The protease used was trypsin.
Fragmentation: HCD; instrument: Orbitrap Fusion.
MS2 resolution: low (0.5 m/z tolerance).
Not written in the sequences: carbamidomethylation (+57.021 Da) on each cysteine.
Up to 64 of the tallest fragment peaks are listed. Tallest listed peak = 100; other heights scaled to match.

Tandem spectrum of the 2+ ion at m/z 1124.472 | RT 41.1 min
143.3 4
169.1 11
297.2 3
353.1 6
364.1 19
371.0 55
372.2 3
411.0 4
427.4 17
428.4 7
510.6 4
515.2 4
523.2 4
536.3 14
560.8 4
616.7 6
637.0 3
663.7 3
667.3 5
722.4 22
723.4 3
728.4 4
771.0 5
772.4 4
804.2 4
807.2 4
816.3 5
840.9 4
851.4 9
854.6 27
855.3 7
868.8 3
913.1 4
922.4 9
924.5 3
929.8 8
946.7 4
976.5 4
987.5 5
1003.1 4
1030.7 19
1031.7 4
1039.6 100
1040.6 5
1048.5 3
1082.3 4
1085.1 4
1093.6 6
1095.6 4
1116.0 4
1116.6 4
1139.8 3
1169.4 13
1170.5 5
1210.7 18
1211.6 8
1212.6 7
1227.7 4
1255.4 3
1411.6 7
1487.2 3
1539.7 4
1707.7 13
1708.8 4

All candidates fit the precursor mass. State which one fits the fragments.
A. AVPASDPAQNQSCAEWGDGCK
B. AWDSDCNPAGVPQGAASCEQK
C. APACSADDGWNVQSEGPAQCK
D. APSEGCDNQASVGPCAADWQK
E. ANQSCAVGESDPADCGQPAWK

Option A.

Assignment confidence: very strong, 99%
Matched peaks:
364.1 → y3+
536.3 → y5+
722.4 → y6+
851.4 → y7+
922.4 → y8+
1082.3 → y9+
1169.4 → y10+
1411.6 → y12+
1539.7 → y13+
1707.7 → y15+
854.6 → y15++
1039.6 → y19++
1030.7 → y19-H2O++
523.2 → b6-H2O+
143.3 → a2+
723.4 → y6+ isotope
1170.5 → y10+ isotope
1708.8 → y15+ isotope